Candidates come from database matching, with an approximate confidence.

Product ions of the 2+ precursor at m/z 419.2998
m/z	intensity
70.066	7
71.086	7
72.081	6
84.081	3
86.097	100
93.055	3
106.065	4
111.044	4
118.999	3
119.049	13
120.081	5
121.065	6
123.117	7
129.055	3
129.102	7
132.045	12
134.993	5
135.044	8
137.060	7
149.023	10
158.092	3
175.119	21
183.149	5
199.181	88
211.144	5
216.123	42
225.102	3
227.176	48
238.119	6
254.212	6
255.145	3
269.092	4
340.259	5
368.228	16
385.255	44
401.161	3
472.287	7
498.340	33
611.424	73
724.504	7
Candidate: LLILLPR
Reliability: 0.25
Lower-ranked matches: ILLLIPR, 0.25; LLLLLPR, 0.25; IIILIPR, 0.25
Ion assignments (top candidate): 70.066 imm. P | 86.097 imm. L/I | 158.092 y1-NH3 | 175.119 y1 | 183.149 int LP-CO | 199.181 a2 | 211.144 int LP | 227.176 b2 | 255.145 y2-NH3 | 340.259 b3 | 368.228 y3-NH3 | 385.255 y3 | 498.340 y4 | 611.424 y5 | 724.504 y6

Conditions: The study's record names Chlamydomonas reinhardtii and Saccharomyces cerevisiae. Yeast grown in full glucose medium, glass-bead lysis, GFP-Trap pull-down, on-bead trypsin digest, C18 stage tips; 30 cm C18 column, 90 min gradient, Q Exactive HF, data-dependent top15 HCD. Experimental condition: material: cell lysate; medium: full medium with 2% glucose; extract: GFP-Trap co-immunoprecipitation, on-bead tryptic digest. The proteins had been digested by trypsin. The spectra were recorded on Q Exactive HF. The peak lists were processed by MaxQuant, which moves fragments of known charge to their 1+ m/z.